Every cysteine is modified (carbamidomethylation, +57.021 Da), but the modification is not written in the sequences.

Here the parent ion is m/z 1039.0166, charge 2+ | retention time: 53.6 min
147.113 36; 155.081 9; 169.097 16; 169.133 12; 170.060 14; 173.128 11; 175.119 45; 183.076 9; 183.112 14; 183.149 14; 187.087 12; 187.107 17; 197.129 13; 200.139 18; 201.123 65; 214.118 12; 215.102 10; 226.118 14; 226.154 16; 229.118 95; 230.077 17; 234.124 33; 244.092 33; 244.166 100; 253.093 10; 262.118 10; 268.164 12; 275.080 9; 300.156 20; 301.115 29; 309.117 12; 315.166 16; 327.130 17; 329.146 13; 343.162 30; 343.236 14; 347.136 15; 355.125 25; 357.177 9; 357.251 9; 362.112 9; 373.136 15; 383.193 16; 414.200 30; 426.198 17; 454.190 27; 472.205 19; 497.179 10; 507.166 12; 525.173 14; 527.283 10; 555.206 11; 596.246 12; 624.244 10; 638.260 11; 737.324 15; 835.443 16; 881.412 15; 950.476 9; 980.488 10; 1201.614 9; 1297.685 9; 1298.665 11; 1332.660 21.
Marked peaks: {"147.113": "y1", "244.166": "y2", "357.251": "y3", "881.412": "y8", "980.488": "y9", "229.118": "b2", "300.156": "b3", "357.177": "b4", "472.205": "b5", "226.154": "y2-18", "454.190": "b5-18", "201.123": "a2", "214.118": "VGG internal", "244.092": "AGD internal", "275.080": "GGC internal", "301.115": "NDA internal", "329.146": "DVN internal", "343.162": "AGDV internal", "362.112": "GGCS internal", "373.136": "EAGD internal", "414.200": "NDAI internal"}
Proposed sequence: VEAGDVNDAIIVGGCSYIPK [0.90]
Modified residues: only the fixed ones
Chemical formula: C90H145N23O31S
Precursor error: -0.5 ppm
Stretches of unproven order: V1-E2, V6-I11, G13-Y17

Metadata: Protein digestion was performed with trypsin. Ion dissociation was performed by HCD.